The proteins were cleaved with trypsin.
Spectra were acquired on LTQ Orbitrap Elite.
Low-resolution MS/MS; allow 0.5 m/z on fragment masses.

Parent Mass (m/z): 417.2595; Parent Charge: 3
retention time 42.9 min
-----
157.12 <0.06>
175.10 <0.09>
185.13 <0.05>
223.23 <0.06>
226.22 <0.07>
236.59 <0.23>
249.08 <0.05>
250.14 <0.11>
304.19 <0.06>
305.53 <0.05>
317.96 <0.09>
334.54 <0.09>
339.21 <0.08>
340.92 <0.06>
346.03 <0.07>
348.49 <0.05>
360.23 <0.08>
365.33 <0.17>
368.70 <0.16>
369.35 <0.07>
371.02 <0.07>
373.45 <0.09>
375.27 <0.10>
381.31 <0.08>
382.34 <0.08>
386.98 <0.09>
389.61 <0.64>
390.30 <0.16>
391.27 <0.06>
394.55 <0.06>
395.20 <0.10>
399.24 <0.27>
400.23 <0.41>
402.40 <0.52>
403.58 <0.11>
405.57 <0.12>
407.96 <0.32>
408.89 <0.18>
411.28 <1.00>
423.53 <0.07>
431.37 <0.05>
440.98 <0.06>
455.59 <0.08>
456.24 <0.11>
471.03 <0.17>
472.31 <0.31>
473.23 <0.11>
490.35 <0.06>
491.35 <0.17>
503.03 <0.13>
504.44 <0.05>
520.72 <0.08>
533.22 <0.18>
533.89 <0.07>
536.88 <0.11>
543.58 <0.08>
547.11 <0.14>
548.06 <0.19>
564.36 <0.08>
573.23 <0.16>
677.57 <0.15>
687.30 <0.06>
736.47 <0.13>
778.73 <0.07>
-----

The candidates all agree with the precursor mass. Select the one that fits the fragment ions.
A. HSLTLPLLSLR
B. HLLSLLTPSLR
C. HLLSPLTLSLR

B fits best. Matched b and y ion counts: 3 for A, 12 for B and 6 for C.

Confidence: confident
Fragment matches: 175.10: y1 | 375.27: y3 | 472.31: y4 | 573.23: y5 | 400.23: y7(2+) | 226.22: b4(2+) | 564.36: b5 | 677.57: b6 | 339.21: b6(2+) | 389.61: b7(2+) | 157.12: y1-18 | 223.23: a2 | 411.28: precursor-18(3+) | 473.23: y4 13C